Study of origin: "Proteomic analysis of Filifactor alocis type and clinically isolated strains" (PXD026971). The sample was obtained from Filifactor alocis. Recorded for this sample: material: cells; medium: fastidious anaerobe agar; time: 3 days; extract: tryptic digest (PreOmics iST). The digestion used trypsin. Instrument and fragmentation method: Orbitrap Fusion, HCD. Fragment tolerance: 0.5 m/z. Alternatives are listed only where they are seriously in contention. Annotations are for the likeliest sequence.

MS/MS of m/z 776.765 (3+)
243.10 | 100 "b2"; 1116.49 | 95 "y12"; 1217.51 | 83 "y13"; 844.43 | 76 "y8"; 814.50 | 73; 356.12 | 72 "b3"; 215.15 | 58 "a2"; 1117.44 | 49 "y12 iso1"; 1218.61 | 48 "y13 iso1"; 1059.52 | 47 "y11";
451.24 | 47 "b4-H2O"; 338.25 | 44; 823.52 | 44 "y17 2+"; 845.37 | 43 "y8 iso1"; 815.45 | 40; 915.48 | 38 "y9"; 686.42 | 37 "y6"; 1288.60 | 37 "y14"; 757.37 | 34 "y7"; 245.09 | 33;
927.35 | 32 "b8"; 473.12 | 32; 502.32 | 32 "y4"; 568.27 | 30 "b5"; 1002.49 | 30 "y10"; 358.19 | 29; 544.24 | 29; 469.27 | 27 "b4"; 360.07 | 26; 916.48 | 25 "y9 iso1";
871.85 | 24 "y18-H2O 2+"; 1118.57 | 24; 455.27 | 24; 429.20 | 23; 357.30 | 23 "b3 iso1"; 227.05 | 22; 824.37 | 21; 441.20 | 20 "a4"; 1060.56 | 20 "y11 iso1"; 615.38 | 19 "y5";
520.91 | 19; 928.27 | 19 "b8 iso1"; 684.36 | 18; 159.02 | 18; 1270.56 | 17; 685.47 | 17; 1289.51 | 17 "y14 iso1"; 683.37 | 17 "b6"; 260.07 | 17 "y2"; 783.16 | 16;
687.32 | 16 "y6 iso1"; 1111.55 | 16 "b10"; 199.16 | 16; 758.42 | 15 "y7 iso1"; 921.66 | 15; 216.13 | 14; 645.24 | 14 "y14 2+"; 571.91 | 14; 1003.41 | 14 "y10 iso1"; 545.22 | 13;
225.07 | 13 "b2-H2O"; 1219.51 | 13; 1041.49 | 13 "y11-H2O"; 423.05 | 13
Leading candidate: ELLLVDPM[Oxidation]LATGGSASAAIELLK (0.99)
PTMs: oxidation on M8
Theoretical neutral mass: 2327.2658 Da
Backbone bonds with an ion: 18 of 22
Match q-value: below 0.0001
Protein's organism: Filifactor alocis
Measured neutral mass: 2327.273 Da
Order not fixed by the main ion series: E1-L2, P7-M8, E20-L21, L22-K23